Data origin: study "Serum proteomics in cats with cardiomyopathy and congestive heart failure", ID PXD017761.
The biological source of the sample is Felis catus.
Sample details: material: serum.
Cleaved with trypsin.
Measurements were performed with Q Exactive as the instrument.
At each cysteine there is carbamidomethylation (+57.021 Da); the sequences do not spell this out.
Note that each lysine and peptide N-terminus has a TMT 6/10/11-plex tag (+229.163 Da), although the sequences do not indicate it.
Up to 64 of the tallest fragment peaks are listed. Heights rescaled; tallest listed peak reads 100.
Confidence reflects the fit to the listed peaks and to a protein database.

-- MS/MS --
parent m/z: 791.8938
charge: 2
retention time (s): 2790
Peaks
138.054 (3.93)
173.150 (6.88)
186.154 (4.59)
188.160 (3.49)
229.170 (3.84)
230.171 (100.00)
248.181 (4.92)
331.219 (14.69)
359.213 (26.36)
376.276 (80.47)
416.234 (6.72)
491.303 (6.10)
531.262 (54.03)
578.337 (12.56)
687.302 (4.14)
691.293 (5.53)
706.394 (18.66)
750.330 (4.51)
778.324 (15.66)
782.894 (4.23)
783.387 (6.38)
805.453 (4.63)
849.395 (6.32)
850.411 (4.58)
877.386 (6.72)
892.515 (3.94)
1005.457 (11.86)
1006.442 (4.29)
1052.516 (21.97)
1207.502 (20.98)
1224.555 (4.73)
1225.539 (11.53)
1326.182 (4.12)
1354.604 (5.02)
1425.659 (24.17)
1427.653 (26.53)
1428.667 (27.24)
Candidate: EGDCSVQSDK
Estimated probability: 99%
Precursor error: +1.3 ppm
Intensity explained: 74%
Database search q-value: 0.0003
Order not fixed by the main ion series: none
Annotated peaks:
mz,ion
376.28,y1
491.30,y2
578.34,y3
706.39,y4
1052.52,y7
359.21,b1
416.23,b2
531.26,b3
691.29,b4
778.32,b5
877.39,b6
1005.46,b7
1207.50,b9
331.22,a1
750.33,a5
849.40,a6
782.89,prec-H2O^2
783.39,prec-NH3^2
230.17,tag ion